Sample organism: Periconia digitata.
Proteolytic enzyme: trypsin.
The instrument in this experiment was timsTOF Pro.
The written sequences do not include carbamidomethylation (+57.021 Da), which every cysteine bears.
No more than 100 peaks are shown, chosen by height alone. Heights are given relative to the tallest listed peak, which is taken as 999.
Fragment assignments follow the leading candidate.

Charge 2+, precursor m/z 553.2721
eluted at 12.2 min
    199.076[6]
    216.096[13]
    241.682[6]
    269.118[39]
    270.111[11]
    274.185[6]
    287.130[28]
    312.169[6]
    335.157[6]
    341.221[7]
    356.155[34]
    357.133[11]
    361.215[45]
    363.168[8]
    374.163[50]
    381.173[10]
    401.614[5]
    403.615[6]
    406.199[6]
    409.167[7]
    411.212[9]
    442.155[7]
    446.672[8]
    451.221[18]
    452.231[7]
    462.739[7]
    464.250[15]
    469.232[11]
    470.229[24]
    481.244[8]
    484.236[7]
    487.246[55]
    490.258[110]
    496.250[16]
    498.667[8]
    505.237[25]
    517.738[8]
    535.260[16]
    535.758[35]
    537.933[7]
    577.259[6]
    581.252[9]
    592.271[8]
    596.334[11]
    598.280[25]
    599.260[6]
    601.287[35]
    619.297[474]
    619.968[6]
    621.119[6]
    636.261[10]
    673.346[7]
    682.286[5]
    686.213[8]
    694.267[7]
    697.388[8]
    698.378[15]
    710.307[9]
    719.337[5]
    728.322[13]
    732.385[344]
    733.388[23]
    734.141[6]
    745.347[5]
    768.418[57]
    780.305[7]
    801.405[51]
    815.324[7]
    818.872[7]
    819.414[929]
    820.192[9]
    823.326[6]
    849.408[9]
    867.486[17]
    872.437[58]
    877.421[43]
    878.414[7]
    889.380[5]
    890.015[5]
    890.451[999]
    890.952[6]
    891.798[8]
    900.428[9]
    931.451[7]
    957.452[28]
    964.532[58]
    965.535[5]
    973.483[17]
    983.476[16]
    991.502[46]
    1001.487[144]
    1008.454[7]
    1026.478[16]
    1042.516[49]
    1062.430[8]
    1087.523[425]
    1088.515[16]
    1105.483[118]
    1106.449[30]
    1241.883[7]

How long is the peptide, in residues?
It contains 10 residues.

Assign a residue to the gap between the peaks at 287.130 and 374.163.
Gap: 87.033 | Match: serine (S) | Residue mass: 87.032

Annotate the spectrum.
* 274.185 = y2
* 361.215 = y3
* 490.258 = y4
* 619.297 = y5
* 732.385 = y6
* 819.414 = y7
* 890.451 = y8
* 991.502 = y9
* 496.250 = y9^2
* 216.096 = b2
* 287.130 = b3
* 374.163 = b4
* 487.246 = b5
* 601.287 = y5-H2O
* 801.405 = y7-H2O
* 872.437 = y8-H2O
* 973.483 = y9-H2O
* 269.118 = b3-H2O
* 270.111 = b3-NH3
* 356.155 = b4-H2O
* 357.133 = b4-NH3
* 469.232 = b5-H2O
* 598.280 = b6-H2O
* 599.260 = b6-NH3
* 815.324 = b8-NH3
* 733.388 = y6 iso1

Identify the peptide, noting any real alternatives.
{"NTASIEESVR": "99%"}